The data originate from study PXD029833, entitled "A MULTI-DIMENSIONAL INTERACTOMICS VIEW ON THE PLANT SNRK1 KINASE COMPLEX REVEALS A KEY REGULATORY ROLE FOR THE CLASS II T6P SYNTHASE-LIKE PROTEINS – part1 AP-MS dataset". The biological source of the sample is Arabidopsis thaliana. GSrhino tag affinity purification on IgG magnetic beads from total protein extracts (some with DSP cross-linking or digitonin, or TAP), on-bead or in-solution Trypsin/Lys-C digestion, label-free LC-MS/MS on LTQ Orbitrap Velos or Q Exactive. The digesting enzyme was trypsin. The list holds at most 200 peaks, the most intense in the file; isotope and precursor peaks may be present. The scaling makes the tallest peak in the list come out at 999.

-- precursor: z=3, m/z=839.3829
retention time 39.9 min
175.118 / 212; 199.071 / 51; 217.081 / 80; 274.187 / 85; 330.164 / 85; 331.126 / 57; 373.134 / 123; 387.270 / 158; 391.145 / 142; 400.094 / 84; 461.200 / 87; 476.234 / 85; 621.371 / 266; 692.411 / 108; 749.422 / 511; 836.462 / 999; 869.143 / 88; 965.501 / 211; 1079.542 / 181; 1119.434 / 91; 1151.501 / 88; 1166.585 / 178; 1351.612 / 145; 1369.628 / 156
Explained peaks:
175.12 → y1+ +R
274.19 → y2+ +V
387.27 → y3+ +L
621.37 → y5+ +SF
692.41 → y6+ +A
749.42 → y7+ +G
836.46 → y8+ +S
965.50 → y9+ +E
1079.54 → y10+ +N
1166.59 → y11+ +S
391.15 → b4+
1351.61 → y13-NH3+
373.13 → b4-H2O+
199.07 → int(SE-H2O)
217.08 → int(SE)
330.16 → int(SEI)
331.13 → int(SNE)
Assignment: SSSEIESAATNASDSNESGASFLVR, 90%
Modified residues: none
Monoisotopic mass: 2515.1310 Da
Precursor mass error: -1.7 ppm
Intensity explained: 84%
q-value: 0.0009
Order not fixed by the main ion series: S1-E4, I5-D14, S21-F22